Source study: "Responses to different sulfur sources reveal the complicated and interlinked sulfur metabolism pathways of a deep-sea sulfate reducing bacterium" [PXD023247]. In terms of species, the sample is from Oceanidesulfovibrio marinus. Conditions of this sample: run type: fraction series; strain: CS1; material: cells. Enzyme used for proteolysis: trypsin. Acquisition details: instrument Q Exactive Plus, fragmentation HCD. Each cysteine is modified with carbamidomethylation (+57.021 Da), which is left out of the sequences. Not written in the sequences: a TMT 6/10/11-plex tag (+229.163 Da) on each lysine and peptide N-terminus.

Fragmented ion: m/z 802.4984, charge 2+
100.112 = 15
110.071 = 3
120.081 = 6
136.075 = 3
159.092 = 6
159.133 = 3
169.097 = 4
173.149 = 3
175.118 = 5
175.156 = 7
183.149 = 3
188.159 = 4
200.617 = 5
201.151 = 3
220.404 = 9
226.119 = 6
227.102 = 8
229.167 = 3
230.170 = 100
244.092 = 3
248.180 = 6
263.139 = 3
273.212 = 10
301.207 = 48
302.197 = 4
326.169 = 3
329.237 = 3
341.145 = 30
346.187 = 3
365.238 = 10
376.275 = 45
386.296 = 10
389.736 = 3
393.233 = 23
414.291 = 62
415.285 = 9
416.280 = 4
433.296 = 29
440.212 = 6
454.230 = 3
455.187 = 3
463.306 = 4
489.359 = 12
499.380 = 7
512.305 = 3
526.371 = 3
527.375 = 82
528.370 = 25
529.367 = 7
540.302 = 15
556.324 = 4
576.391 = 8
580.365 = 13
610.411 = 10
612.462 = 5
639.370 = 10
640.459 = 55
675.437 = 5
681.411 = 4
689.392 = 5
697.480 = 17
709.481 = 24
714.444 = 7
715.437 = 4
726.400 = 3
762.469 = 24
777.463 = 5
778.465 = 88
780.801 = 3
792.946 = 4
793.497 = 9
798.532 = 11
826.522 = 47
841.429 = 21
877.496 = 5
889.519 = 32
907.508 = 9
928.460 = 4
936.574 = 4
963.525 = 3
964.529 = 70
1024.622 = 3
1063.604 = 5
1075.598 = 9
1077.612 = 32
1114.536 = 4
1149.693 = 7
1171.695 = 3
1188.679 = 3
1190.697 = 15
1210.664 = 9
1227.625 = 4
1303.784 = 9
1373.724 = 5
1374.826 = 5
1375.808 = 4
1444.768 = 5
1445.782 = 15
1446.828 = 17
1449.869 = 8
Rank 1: ALLIGEPTFGK
Certainty: 0.99
Other possibilities: none in contention
Molecular formula: C70[13C]8H128N14[15N]2O19; Calculated mass: 1602.9751 Da; Precursor error: +4.5 ppm; Matched intensity: 59%; Backbone bonds with an ion: 10 of 10; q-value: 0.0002; Order not fixed by the main ion series: none
Marked peaks:
120.081,immonium F
227.102,int. EP
230.170,cleaved tag
273.212,a1
301.207,b1
376.275,y1
386.296,a2
389.736,y5++
414.291,b2
415.285,y2-H2O
433.296,y2
499.380,a3
527.375,b3
580.365,y3
612.462,a4
640.459,b4
681.411,y4
697.480,b5
778.465,y5
798.532,a6
826.522,b6
907.508,y6
964.529,y7
1024.622,b8
1077.612,y8
1171.695,b9
1190.697,y9
1303.784,y10